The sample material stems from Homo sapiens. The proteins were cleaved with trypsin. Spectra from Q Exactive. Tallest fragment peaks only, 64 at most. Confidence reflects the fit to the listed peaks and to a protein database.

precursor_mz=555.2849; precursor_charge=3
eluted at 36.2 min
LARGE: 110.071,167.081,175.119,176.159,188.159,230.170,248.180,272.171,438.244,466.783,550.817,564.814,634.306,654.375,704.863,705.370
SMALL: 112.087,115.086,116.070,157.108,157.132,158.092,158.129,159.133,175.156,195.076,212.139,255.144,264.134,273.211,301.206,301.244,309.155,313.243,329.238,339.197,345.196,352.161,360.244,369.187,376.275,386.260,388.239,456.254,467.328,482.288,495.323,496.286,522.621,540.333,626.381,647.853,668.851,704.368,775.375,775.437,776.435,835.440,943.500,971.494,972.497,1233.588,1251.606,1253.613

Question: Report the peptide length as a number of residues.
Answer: Peptide length = 10 residues.

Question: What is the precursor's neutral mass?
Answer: (m/z − 1.00728) × 3 = 1662.833 Da.

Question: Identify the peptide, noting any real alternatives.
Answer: [TMT6plex]-ASMDK[TMT6plex]HPS[Phospho]PR
ID confidence: almost certain

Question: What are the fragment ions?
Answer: 110.071 (imm. H) | 112.087 (imm. R-NH3) | 157.108 (y1-H2O+) | 158.092 (y1-NH3+) | 175.119 (y1+) | 230.170 (intact tag) | 255.144 (y2-NH3+) | 272.171 (y2+) | 273.211 (a1+) | 301.206 (b1+) | 360.244 (a2+) | 388.239 (b2+) | 438.244 (y4-H3PO4+) | 466.783 (y6-H3PO4++) | 496.286 (b5++) | 522.621 (parent-H3PO4+++) | 564.814 (b6++) | 634.306 (b4+) | 647.853 (b8-H3PO4++)

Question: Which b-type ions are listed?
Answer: b1, b2, b4, b5 and b6.

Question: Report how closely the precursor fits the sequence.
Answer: Error +0.6 ppm vs. calculated m/z 555.2846.

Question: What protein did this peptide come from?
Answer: Death-associated protein 1 (DAP, P51397), residues 84 to 93.

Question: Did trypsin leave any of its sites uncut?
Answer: The count is 1, after K5.